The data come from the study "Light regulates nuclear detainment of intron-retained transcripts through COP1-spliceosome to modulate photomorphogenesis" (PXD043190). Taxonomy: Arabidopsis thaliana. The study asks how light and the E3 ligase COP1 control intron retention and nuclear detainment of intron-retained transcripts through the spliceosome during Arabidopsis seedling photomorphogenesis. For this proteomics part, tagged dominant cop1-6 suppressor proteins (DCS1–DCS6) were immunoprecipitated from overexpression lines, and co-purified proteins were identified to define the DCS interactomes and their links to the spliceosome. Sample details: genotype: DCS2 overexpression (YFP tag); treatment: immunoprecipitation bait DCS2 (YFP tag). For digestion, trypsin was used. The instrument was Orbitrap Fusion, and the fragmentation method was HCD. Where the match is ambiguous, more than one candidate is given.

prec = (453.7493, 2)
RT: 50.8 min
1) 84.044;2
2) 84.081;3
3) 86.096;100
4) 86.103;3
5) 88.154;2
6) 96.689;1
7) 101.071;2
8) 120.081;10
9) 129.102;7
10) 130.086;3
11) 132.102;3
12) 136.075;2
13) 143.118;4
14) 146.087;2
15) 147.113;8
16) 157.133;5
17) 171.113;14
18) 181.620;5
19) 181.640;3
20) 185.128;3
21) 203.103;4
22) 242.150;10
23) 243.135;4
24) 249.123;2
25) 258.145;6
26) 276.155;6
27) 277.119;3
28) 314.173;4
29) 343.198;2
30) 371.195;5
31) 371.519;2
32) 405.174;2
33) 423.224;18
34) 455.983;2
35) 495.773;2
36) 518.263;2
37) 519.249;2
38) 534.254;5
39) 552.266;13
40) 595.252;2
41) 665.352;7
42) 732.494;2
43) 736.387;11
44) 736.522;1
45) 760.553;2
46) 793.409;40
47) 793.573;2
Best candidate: IGAIEFEK - 99%
Mods: none; Elemental formula: C42H67N9O13; Share of listed intensity explained: 85%; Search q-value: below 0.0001; Observed mass: 905.484 Da
Peak annotations:
mz,ion
84.044,imm E-H2O
84.081,imm K-NH3
86.096,imm L/I
120.081,imm F
129.102,y1-H2O
130.086,y1-NH3
143.118,a2
147.113,y1
157.133,int(AI-CO)
171.113,b2
185.128,int(AI)
242.150,b3
243.135,int(IE)
249.123,int(EF-CO)
258.145,y2-H2O
276.155,y2
277.119,int(EF)
314.173,int(AIE)
371.195,int(GAIE)
423.224,y3
534.254,y4-H2O
552.266,y4
665.352,y5
736.387,y6
793.409,y7